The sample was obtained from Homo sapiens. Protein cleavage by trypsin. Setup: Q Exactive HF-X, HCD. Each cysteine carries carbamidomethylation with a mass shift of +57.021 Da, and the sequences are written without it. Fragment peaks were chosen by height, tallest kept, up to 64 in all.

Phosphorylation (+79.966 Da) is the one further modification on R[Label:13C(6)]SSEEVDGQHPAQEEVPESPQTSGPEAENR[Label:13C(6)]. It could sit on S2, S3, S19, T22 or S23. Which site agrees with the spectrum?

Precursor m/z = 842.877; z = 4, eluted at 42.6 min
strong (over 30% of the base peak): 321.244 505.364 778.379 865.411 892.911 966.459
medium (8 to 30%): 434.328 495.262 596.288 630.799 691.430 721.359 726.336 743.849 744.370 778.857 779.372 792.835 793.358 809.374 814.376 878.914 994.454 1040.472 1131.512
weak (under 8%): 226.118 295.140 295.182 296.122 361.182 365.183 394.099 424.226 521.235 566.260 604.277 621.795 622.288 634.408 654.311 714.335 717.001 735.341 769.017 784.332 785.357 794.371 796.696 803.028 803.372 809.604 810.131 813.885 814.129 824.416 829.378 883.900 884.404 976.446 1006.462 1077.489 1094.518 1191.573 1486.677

Fits S19, not T22: y11++ at 596.288, y9 at 966.459 and y10 at 1094.518. A modification at S19 accounts for y11++ at 596.288, y8 at 865.411 and y9 at 966.459, whereas one at S23 does not. b7 at 809.374, b16++ at 892.911 and b10 at 1131.512 can be explained by S19 but not by S3. The site turns out to be S19: R[Label:13C(6)]SSEEVDGQHPAQEEVPES[Phospho]PQTSGPEAENR[Label:13C(6)].

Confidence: almost certain, 99%
Fragment annotation:
* 295.18 = y2
* 424.23 = y3
* 495.26 = y4
* 721.36 = y6
* 361.18 = y6++
* 778.38 = y7
* 865.41 = y8
* 966.46 = y9
* 1094.52 = y10
* 1191.57 = y11
* 596.29 = y11++
* 792.84 = y14++
* 809.37 = b7
* 994.45 = b9
* 1131.51 = b10
* 566.26 = b10++
* 714.34 = b13++
* 778.86 = b14++
* 892.91 = b16++
* 1077.49 = y10-NH3
* 630.80 = y12-H3PO4++
* 1486.68 = y14-H3PO4
* 743.85 = y14-H3PO4++
* 976.45 = b9-H2O
* 883.90 = b16-H2O++
* 884.40 = b16-NH3++
* 1040.47 = b19-H3PO4++
* 226.12 = PQ internal
* 394.10 = PES[Phospho] internal
* 654.31 = PAQEEV internal